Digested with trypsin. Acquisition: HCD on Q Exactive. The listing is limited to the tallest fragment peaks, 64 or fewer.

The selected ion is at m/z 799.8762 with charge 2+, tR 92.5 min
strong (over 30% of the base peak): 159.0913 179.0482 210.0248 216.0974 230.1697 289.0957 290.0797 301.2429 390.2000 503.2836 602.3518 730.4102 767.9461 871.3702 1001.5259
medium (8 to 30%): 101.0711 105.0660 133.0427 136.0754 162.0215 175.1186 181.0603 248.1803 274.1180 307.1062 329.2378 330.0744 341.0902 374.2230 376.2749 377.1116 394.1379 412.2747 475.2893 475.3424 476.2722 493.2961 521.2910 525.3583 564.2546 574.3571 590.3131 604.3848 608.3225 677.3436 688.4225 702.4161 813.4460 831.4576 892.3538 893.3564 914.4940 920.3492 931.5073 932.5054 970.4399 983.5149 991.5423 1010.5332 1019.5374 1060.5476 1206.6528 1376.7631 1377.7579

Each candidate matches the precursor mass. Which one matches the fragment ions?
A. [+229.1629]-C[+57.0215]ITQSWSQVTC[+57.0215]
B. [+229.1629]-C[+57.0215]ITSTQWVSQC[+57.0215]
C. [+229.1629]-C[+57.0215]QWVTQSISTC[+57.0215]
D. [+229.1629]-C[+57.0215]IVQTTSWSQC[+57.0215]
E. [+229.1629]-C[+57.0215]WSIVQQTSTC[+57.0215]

Option: D; peptide: [+229.1629]-C[+57.0215]IVQTTSWSQC[+57.0215].

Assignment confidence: 99%
Annotated peaks: y1 at 179.0482, y2 at 307.1062, y3 at 394.1379, b1 at 390.2000, b2 at 503.2836, b3 at 602.3518, b4 at 730.4102, b5 at 831.4576, b6 at 932.5054, b7 at 1019.5374, y2-H2O at 289.0957, y2-NH3 at 290.0797, y3-NH3 at 377.1116, b5-H2O at 813.4460, b6-H2O at 914.4940, b7-H2O at 1001.5259, a2 at 475.2893, a3 at 574.3571, a4 at 702.4161, a7 at 991.5423, imm Q at 101.0711, imm C(cam) at 133.0427, imm W at 159.0913, tag ion at 230.1697